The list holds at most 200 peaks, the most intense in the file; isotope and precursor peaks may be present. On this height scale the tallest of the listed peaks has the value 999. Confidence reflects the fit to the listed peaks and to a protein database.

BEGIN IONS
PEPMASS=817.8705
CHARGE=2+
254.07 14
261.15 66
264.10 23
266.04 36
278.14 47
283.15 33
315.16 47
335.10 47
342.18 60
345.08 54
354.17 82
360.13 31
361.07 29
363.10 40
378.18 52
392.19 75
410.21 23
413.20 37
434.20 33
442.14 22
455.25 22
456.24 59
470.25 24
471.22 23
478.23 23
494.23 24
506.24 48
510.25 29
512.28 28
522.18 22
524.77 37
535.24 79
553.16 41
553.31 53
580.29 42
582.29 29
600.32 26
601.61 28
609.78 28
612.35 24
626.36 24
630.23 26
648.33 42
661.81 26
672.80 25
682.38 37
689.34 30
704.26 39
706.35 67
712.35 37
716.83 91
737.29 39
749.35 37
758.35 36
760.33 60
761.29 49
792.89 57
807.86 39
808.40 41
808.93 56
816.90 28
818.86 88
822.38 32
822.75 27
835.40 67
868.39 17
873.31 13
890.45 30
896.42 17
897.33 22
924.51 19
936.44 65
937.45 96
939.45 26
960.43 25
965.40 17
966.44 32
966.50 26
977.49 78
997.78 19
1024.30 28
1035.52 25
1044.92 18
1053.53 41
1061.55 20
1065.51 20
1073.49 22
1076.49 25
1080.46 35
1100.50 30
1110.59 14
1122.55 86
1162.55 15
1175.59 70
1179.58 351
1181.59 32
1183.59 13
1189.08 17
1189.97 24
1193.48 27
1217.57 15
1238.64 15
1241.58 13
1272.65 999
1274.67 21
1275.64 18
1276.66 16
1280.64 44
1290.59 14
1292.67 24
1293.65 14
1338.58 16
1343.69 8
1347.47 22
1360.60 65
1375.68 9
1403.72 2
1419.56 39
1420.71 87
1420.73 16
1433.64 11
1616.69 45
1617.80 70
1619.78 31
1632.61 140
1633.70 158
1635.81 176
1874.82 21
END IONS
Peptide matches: none found
Precursor neutral mass: 1633.726 Da

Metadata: The sample was sourced from Homo sapiens. Enzyme: trypsin. What were the spectra measured on? timsTOF Pro. Where isotope peaks gave a fragment's charge, it was converted to its singly charged m/z.